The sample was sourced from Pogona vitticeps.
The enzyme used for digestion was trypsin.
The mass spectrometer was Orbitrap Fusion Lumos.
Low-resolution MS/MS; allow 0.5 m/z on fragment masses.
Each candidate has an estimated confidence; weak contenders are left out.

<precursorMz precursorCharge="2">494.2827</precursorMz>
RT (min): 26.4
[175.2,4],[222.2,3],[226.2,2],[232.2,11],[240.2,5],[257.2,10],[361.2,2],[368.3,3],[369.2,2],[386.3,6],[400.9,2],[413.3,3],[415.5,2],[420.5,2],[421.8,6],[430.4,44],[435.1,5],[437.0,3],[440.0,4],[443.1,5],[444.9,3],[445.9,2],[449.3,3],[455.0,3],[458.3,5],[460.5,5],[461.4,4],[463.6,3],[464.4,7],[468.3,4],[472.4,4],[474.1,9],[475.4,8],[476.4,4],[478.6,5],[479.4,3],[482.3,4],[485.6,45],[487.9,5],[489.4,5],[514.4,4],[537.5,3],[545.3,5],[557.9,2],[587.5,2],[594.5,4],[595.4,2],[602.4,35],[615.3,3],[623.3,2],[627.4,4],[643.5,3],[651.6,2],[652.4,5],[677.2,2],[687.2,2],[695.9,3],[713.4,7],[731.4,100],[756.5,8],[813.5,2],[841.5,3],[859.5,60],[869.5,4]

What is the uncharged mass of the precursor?
The m/z less the proton mass (1.00728), all multiplied by 2, is 986.551 Da.

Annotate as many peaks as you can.
175.2  y1+
232.2  y2+
240.2  b2-NH3+
257.2  b2+
361.2  y3+
368.3  b3-H2O+
369.2  b3-NH3+
386.3  b3+
430.4  y8++
474.1  y4+
485.6  parent-H2O++
514.4  b5+
545.3  y5+
602.4  y6+
627.4  b6+
713.4  y7-H2O+
731.4  y7+
756.5  b7+
813.5  b8+
841.5  y8-H2O+
859.5  y8+

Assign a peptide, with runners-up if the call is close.
1. KKEGAIEGR (0.99)

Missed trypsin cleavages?
n = 2; after K1 and K2.

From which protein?
Eukaryotic translation initiation factor 3 subunit C (EIF3C, A0A6J0TJ11), residues 200 to 208.

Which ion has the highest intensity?
m/z 731.4 is assigned as y7+, that is, the last 7 residues (EGAIEGR), charge 1+.